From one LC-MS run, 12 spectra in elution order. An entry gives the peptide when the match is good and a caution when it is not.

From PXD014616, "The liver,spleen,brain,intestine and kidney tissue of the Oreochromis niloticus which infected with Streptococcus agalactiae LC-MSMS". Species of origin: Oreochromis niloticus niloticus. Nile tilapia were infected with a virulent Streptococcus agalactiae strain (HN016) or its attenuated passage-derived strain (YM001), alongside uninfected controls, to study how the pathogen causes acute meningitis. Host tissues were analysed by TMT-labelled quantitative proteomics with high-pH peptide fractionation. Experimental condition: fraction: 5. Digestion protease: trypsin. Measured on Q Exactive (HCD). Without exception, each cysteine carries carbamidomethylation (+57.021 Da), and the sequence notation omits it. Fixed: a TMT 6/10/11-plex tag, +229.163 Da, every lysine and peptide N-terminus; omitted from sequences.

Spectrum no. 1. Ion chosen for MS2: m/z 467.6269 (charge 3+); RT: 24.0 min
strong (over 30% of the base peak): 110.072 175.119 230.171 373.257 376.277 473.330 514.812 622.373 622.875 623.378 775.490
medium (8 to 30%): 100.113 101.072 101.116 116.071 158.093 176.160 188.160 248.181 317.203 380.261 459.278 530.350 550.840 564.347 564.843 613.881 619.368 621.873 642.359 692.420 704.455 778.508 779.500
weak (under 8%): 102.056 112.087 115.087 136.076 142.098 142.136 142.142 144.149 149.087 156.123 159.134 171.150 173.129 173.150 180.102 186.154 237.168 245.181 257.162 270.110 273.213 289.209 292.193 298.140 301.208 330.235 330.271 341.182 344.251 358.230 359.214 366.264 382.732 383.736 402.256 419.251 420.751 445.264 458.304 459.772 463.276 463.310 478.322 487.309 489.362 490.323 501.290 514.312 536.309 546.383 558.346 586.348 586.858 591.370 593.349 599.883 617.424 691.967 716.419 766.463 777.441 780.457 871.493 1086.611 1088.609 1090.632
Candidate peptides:
1. ATKPGDVVR (60%)
Assignments:
- 175.12: y1
- 373.26: y3
- 642.36: y6
- 550.84: y8^2
- 301.21: b1
- 402.26: b2
- 380.26: b3^2
- 514.81: b6^2
- 564.35: b7^2
- 613.88: b8^2
- 158.09: y1-NH3
- 257.16: y2-NH3
- 273.21: a1
- 270.11: internal PGD
- 112.09: immonium R-NH3
- 230.17: cleaved tag

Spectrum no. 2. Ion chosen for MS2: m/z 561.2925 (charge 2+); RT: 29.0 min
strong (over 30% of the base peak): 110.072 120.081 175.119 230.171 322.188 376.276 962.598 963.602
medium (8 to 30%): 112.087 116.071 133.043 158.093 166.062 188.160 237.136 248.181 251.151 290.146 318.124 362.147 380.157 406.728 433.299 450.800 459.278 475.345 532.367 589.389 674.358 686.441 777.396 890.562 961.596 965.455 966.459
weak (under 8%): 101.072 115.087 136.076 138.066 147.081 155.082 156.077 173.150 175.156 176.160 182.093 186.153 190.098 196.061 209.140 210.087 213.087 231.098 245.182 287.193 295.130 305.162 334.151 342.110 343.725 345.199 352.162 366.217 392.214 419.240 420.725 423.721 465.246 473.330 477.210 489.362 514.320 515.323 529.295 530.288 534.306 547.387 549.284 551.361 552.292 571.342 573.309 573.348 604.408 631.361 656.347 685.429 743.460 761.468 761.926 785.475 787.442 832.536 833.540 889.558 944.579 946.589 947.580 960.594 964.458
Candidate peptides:
1. DVETICR (55%)
Assignments:
- 175.12: y1
- 549.28: y4
- 777.40: y6
- 345.20: b1
- 573.31: b3
- 674.36: b4
- 787.44: b5
- 158.09: y1-NH3
- 318.12: y2-NH3
- 656.35: b4-H2O
- 552.29: prec-H2O^2
- 112.09: immonium R-NH3
- 133.04: immonium C(cam)
- 230.17: cleaved tag

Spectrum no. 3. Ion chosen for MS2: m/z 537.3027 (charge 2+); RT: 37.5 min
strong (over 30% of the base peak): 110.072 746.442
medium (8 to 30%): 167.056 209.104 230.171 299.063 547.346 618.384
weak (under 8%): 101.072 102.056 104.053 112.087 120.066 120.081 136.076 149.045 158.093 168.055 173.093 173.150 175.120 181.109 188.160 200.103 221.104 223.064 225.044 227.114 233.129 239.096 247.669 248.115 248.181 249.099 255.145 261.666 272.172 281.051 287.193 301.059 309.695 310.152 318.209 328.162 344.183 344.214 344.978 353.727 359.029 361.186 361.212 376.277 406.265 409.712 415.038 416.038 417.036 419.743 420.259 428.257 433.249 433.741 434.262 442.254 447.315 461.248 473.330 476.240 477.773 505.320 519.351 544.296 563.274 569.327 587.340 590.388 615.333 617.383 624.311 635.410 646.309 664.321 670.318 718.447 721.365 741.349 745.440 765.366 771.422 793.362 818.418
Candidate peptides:
1. GFLAQHAT (75%)
Assignments:
- 120.07: y1
- 328.16: y3
- 287.19: b1
- 434.26: b2
- 547.35: b3
- 618.38: b4
- 746.44: b5
- 442.25: b6^2
- 477.77: b7^2
- 102.06: y1-H2O
- 173.09: y2-H2O
- 310.15: y3-H2O
- 433.25: b6-H2O^2
- 433.74: b6-NH3^2
- 406.27: a2
- 519.35: a3
- 590.39: a4
- 718.45: a5
- 181.11: internal HA-CO
- 200.10: internal AQ
- 209.10: internal HA
- 101.07: immonium Q
- 110.07: immonium H
- 120.08: immonium F
- 230.17: cleaved tag
Looks chimeric with: MDSTEPPYSQAR (3+), giving y1 175.12, y4 461.25, b2 476.24, b3 563.27, y5 624.31, b4 664.32, y6 721.37, b5 793.36, y7 818.42

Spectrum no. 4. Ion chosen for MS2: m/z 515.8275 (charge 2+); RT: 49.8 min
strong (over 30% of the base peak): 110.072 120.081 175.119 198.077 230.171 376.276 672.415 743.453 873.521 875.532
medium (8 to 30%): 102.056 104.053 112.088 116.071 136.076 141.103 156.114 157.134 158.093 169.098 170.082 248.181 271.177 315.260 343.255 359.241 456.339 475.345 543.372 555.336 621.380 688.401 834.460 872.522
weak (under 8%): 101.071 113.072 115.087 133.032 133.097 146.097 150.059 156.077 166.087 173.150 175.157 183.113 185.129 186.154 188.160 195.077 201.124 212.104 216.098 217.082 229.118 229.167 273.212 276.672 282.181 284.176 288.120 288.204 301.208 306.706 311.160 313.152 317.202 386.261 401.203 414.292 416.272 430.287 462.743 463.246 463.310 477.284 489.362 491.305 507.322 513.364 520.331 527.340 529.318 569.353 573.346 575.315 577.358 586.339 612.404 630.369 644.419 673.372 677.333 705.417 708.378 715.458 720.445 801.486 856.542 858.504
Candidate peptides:
1. LLSEAIR (25%)
2. ILSEAIR (25%)
Assignments (top candidate):
- 175.12: y1
- 288.20: y2
- 359.24: y3
- 575.32: y5
- 688.40: y6
- 343.26: b1
- 456.34: b2
- 543.37: b3
- 672.42: b4
- 743.45: b5
- 856.54: b6
- 158.09: y1-NH3
- 271.18: y2-NH3
- 315.26: a1
- 644.42: a4
- 715.46: a5
- 288.12: internal SEA
- 401.20: internal LSEA
- 102.06: immonium E
- 112.09: immonium R-NH3
- 230.17: cleaved tag

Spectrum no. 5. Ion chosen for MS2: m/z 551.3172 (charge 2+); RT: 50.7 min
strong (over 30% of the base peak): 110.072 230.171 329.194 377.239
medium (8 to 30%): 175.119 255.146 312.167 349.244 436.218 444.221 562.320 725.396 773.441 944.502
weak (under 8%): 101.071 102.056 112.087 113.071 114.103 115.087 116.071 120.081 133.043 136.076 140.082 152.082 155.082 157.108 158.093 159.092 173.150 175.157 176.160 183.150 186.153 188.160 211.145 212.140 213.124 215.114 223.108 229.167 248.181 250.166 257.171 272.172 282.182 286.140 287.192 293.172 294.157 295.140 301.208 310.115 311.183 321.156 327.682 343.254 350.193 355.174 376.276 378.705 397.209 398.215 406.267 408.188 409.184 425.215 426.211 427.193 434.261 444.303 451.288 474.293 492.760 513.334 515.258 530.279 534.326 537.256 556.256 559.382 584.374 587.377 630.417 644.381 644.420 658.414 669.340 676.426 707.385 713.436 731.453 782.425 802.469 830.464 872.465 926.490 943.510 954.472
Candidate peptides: none found

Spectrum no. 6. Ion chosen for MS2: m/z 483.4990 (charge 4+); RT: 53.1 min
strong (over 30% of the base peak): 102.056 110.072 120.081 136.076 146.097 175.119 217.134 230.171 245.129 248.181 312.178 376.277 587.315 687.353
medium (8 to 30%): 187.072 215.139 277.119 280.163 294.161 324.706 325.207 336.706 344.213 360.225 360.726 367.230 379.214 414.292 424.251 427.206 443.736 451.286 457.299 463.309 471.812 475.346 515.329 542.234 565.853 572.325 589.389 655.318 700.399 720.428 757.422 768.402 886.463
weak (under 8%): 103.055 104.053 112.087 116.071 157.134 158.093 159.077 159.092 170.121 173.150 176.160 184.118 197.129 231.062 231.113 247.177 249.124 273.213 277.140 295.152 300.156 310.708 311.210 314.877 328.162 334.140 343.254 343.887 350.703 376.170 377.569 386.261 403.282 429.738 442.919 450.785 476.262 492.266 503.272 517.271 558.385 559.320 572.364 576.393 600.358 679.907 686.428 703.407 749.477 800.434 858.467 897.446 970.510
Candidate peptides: no peptide assigned

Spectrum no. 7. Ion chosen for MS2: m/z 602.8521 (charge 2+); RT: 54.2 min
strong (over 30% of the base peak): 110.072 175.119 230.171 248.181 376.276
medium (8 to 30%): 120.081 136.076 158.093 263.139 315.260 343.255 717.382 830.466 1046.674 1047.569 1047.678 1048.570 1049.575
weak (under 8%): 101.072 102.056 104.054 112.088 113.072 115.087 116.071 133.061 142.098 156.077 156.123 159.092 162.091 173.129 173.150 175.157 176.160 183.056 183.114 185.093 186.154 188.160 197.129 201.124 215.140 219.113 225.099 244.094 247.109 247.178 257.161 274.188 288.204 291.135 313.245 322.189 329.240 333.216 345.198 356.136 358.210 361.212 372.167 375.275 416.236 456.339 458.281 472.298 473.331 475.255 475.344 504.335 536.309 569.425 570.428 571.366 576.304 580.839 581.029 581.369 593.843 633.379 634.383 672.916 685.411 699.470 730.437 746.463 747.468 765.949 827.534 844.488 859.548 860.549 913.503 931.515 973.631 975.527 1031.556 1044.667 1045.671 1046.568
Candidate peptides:
1. MNELITVR (85%)
Theoretical neutral mass: 1203.6848 Da
Assignments:
- 175.12: y1
- 274.19: y2
- 844.49: y7
- 361.21: b1
- 475.26: b2
- 717.38: b4
- 830.47: b5
- 931.52: b6
- 158.09: y1-NH3
- 257.16: y2-NH3
- 358.21: y3-NH3
- 913.50: b6-H2O
- 333.22: a1
- 576.30: a3
- 593.84: prec-H2O^2
- 102.06: immonium E
- 104.05: immonium M
- 112.09: immonium R-NH3
- 230.17: cleaved tag

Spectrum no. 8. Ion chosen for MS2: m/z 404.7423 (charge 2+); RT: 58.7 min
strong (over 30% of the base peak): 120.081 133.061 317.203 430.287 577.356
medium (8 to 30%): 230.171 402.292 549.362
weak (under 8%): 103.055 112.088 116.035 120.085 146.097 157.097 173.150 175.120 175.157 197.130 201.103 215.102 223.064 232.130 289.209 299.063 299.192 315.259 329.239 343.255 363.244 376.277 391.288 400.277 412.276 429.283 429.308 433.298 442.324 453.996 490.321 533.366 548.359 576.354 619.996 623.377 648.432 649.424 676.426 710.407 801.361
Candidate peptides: no reliable match

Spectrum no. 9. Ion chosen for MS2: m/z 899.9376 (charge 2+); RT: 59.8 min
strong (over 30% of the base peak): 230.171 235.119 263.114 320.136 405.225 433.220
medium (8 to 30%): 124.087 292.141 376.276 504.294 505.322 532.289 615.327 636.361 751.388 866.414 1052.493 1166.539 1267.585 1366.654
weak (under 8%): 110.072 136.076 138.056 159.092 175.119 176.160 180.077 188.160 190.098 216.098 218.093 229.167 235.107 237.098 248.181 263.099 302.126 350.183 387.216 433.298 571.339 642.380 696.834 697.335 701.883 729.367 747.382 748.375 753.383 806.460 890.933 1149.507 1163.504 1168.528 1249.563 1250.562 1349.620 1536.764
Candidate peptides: not identified

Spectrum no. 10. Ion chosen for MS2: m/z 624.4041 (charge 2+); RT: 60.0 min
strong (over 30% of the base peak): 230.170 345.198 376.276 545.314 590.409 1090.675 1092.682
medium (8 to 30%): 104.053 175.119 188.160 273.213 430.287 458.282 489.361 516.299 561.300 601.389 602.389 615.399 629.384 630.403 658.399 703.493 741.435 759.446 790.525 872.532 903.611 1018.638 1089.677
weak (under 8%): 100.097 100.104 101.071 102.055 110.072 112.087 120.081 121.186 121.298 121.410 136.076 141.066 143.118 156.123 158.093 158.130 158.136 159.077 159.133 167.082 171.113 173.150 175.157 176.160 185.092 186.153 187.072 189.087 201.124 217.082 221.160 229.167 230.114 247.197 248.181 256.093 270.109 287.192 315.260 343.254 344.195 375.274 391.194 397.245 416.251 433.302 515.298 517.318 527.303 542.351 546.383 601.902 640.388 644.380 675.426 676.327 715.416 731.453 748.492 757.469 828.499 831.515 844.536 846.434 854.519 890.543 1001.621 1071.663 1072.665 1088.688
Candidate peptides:
1. DLSLTLK (85%)
Theoretical neutral mass: 1246.7902 Da
Assignments:
- 376.28: y1
- 489.36: y2
- 590.41: y3
- 703.49: y4
- 790.53: y5
- 903.61: y6
- 345.20: b1
- 458.28: b2
- 545.31: b3
- 658.40: b4
- 759.45: b5
- 872.53: b6
- 527.30: b3-H2O
- 640.39: b4-H2O
- 741.44: b5-H2O
- 854.52: b6-H2O
- 430.29: a2
- 517.32: a3
- 630.40: a4
- 731.45: a5
- 844.54: a6
- 615.40: prec-H2O^2
- 201.12: internal LS
- 230.17: cleaved tag

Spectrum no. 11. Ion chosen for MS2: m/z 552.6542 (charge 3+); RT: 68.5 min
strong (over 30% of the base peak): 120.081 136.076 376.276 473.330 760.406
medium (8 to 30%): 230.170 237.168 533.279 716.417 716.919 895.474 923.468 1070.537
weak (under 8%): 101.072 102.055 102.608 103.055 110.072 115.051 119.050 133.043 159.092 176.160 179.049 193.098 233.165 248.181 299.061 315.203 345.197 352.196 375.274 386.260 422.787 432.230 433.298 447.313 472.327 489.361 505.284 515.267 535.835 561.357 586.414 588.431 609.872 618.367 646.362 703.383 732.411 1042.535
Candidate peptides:
1. DSTLGGYFIPK (99%)
Theoretical neutral mass: 1654.9336 Da
Assignments:
- 376.28: y1
- 473.33: y2
- 237.17: y2^2
- 586.41: y3
- 345.20: b1
- 432.23: b2
- 533.28: b3
- 646.36: b4
- 703.38: b5
- 760.41: b6
- 923.47: b7
- 1070.54: b8
- 515.27: b3-H2O
- 505.28: a3
- 618.37: a4
- 732.41: a6
- 895.47: a7
- 1042.54: a8
- 115.05: internal GG
- 120.08: immonium F
- 136.08: immonium Y
- 230.17: cleaved tag

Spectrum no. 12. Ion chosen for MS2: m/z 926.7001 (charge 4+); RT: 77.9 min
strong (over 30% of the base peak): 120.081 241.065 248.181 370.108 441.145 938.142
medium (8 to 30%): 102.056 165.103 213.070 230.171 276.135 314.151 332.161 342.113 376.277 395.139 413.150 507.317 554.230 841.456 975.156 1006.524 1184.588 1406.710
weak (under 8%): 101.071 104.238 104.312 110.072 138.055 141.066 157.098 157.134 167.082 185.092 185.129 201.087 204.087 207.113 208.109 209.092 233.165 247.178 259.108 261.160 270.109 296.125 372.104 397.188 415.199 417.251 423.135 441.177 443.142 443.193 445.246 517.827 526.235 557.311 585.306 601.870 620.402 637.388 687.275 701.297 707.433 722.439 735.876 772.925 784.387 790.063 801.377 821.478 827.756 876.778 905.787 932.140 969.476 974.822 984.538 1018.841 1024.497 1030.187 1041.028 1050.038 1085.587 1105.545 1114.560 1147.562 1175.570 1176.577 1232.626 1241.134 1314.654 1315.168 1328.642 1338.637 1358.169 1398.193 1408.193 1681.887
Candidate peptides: unassigned